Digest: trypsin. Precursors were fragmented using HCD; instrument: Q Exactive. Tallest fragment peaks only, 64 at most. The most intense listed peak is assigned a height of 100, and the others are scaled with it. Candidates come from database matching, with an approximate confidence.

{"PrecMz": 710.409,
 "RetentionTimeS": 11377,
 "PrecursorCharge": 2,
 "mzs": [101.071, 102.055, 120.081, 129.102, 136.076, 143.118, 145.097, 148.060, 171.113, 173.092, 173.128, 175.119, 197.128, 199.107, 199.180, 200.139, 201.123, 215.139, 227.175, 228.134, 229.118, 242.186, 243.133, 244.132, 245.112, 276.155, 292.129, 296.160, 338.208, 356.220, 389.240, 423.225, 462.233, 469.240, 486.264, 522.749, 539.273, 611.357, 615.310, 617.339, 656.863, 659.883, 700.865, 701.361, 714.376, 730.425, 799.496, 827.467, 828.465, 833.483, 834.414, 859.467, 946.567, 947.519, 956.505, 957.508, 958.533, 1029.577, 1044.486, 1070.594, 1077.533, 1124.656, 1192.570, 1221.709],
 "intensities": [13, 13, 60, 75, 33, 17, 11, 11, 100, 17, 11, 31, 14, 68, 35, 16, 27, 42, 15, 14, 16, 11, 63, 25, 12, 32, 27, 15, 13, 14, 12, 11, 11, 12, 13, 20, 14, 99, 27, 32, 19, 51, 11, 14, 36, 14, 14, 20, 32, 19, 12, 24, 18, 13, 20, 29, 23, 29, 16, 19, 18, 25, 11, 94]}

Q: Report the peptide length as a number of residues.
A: A total of 13 residues.

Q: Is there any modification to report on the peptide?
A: Modifications to report: none.

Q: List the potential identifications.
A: TPPPDLPSLLLKE, probability 99%

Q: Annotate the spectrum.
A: 148.060 y1; 276.155 y2; 389.240 y3; 799.496 y7; 1124.656 y10; 1221.709 y11; 611.357 y11++; 659.883 y12++; 199.107 b2; 296.160 b3; 171.113 a2; 423.225 internal PPDL; 102.055 imm(E)

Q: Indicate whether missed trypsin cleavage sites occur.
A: 1 left uncut: after K12.